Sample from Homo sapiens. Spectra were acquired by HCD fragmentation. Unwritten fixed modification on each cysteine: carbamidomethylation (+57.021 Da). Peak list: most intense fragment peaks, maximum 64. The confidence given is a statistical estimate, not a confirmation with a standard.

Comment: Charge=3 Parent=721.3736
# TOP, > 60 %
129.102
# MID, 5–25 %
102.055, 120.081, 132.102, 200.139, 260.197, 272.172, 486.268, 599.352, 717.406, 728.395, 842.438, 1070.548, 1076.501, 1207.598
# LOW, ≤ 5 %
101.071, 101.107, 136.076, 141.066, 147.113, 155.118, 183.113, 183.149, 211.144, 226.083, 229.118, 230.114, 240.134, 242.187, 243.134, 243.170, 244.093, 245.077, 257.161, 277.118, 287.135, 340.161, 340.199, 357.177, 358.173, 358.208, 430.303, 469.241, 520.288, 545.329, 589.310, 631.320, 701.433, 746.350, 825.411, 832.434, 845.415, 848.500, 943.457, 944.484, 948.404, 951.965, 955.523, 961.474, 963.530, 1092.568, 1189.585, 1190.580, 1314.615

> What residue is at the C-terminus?
Leucine or isoleucine, i.e. L/I.

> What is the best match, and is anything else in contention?
KAGTQIENIDEDFRDGLKL
Reliability: 0.99

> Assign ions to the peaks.
132.10 [y1]; 260.20 [y2]; 430.30 [y4]; 545.33 [y5]; 701.43 [y6]; 848.50 [y7]; 963.53 [y8]; 1092.57 [y9]; 1207.60 [y10]; 200.14 [b2]; 257.16 [b3]; 358.21 [b4]; 486.27 [b5]; 599.35 [b6]; 728.40 [b7]; 842.44 [b8]; 955.52 [b9]; 1070.55 [b10]; 1314.62 [b12]; 951.97 [b17 2+]; 242.19 [y2-H2O]; 243.17 [y2-NH3]; 1189.59 [y10-H2O]; 1190.58 [y10-NH3]; 944.48 [y16-H2O 2+]; 183.11 [b2-NH3]; 240.13 [b3-NH3]; 120.08 [b3-H2O 2+]; 340.20 [b4-H2O]; 469.24 [b5-NH3]; 825.41 [b8-NH3]; 943.46 [b17-NH3 2+]; 101.11 [a1]; 226.08 [EN-H2O internal]; 229.12 [ID internal]; 230.11 [TQ internal]; 243.13 [IE internal]; 244.09 [EN internal]; 245.08 [DE internal]; 287.14 [GTQ internal]; 357.18 [IEN internal]; 358.17 [AGTQ internal]; 101.07 [imm. Q]; 102.06 [imm. E]

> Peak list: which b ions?
b2, b3, b4, b5, b6, b7, b8, b9, b10, b12 and b17.

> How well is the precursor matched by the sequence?
Expected m/z 721.3744; deviation -1.2 ppm.

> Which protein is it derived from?
Alpha-actinin-4 (ACTN4, O43707), residues 66 to 84.

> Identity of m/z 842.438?
m/z 842.438 = b8; the first 8 residues (KAGTQIEN), charge 1+.